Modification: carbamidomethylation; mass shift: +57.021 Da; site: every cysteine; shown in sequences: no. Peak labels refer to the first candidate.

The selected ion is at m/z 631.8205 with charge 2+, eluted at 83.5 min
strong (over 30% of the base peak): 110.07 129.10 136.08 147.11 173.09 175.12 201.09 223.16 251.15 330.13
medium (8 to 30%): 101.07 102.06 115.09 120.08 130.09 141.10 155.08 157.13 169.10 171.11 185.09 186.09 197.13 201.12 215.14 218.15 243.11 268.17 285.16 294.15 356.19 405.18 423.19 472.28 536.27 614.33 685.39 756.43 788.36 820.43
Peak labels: y1 = 147.11 | y2 = 294.15 | y3 = 423.19 | y4 = 536.27 | y7 = 820.43 | b2 = 201.09 | b3 = 330.13 | y1-H2O = 129.10 | y1-NH3 = 130.09 | y3-H2O = 405.18 | y4-CH4SO = 472.28 | y6-CH4SO = 685.39 | y7-CH4SO = 756.43 | a2 = 173.09 | internal ANV = 285.16 | Imm-E = 102.06
Candidates:
  AEEIANVIEM(ox)K, 0.99
Modified residues: oxidation on M10 | Elemental formula: C53H91N13O20S | Precursor mass error: +3.2 ppm | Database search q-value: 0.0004 | Protein's organism: Caenorhabditis elegans | Precursor neutral mass: 1261.626 Da | Order not fixed by the main ion series: A1-E2, A5-V7

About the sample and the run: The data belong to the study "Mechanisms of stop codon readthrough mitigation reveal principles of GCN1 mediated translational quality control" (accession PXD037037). The study's record names Caenorhabditis elegans and Homo sapiens. Digestion of the proteins employed trypsin. Fragmentation: HCD; instrument: Q Exactive HF.